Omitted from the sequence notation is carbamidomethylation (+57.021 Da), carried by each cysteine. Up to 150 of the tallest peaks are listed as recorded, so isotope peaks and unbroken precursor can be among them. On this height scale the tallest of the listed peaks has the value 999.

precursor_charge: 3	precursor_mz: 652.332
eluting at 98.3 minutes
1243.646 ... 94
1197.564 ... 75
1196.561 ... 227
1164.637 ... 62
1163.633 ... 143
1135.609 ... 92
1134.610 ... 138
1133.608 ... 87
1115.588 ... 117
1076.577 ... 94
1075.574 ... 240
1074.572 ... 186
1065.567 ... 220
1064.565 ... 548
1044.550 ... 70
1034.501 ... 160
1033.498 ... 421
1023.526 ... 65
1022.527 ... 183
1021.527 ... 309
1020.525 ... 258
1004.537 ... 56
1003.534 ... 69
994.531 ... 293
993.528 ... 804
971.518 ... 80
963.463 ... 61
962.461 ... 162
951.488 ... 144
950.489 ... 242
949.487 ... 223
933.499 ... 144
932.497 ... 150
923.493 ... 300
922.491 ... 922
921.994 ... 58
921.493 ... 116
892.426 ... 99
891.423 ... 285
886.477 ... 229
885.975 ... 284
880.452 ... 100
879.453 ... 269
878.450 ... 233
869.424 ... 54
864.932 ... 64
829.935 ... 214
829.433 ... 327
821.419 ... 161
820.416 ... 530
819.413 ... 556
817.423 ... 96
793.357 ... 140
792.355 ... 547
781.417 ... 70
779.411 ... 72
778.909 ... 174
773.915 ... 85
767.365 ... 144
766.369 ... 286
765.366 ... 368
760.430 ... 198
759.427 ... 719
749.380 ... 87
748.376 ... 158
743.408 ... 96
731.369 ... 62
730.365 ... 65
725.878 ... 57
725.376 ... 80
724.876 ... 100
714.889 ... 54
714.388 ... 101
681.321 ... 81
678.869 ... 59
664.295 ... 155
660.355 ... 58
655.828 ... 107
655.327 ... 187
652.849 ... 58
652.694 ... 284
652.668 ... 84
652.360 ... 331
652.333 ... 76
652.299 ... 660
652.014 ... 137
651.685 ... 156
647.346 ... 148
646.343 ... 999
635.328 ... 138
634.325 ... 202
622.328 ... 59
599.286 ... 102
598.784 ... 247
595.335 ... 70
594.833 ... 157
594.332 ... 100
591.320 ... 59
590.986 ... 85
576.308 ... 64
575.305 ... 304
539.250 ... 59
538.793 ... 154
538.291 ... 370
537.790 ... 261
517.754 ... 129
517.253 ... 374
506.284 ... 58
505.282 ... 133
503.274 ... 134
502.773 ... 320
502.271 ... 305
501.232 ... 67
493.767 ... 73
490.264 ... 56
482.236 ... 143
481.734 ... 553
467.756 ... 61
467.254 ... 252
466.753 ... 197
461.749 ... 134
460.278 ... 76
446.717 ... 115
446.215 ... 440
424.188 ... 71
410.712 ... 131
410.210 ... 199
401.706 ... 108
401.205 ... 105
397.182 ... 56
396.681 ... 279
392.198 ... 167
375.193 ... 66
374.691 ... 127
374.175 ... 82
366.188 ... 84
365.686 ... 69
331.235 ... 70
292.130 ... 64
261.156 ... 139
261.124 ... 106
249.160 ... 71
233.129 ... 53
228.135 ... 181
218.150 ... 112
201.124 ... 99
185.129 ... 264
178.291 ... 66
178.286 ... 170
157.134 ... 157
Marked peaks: 201.124 y2-NH3, 218.150 y2, 228.135 b2, 331.235 y3, 460.278 y4, 461.749 y8++, 501.232 b5, 575.305 y5, 576.308 y5 13C, 646.343 y6, 647.346 y6 13C, 652.333 prec+++, 652.668 prec+++ 13C, 664.295 b6, 759.427 y7, 760.430 y7 13C, 792.355 b7, 793.357 b7 13C, 891.423 b8, 892.426 b8 13C, 922.491 y8, 923.493 y8 13C, 962.461 b9, 963.463 b9 13C, 993.528 y9, 994.531 y9 13C, 1033.498 b10, 1034.501 b10 13C, 1064.565 y10, 1065.567 y10 13C, 1163.633 y11, 1164.637 y11 13C, 1196.561 b11, 1197.564 b11 13C
First choice: VQN[Deamidated]ASYQVAAYLADEIAK
Certainty: probable
Mods: deamidation on N3
Molecular formula: C87H135N21O30
Theoretical neutral mass: 1953.9684 Da
Intensity explained: 33%
Bond coverage: 13 of 17
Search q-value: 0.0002
Residues whose order the peaks leave open: V1-Q2, N3-S5, A17-K18

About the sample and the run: organism=Escherichia coli. Recorded for this sample: fraction: peptide SEC fraction 9. Proteins were subjected to digestion with trypsin. Instrument and fragmentation method: Orbitrap Fusion Lumos, HCD.